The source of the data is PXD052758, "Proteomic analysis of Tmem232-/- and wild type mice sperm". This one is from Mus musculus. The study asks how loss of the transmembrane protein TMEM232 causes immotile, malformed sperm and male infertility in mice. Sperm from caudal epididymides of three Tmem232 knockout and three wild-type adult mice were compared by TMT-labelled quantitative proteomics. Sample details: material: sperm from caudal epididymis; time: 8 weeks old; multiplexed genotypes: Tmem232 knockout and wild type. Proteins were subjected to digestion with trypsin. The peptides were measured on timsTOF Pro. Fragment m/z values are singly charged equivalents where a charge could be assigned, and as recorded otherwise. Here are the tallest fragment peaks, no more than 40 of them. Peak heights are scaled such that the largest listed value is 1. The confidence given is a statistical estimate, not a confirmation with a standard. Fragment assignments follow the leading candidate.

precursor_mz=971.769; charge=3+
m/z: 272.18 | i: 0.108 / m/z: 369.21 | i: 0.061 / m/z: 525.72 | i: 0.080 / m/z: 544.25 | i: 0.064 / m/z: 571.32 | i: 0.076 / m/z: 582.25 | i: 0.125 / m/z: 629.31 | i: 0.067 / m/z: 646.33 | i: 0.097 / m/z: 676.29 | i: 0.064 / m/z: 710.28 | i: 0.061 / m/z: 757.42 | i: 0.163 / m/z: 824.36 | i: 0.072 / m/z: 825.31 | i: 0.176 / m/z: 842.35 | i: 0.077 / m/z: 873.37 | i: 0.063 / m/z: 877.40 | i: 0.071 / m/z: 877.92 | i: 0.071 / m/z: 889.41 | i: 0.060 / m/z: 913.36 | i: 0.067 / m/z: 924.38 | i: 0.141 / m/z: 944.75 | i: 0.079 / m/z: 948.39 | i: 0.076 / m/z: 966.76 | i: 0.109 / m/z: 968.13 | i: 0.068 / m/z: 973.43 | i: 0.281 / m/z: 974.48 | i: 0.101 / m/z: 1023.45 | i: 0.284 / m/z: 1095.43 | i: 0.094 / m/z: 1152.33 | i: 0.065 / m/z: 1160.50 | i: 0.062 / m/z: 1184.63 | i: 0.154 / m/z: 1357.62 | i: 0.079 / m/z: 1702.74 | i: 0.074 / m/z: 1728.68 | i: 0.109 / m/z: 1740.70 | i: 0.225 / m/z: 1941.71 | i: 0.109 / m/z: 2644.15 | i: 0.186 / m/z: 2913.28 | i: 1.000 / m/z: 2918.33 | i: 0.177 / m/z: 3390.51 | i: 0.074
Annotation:
- y7, 710.28
- y8 +D, 825.31
- y9 +V, 924.38
- y10 +V, 1023.45
- y17 2+, 877.40
- b11, 1160.50
- b16-H2O, 1702.74
Possible peptides:
1. VTDVEATDTNNPSVNYGIVVDC[Carbamidomethyl]GSSGSR 60%
2. anything else 40%
Neutral mass: 2912.285 Da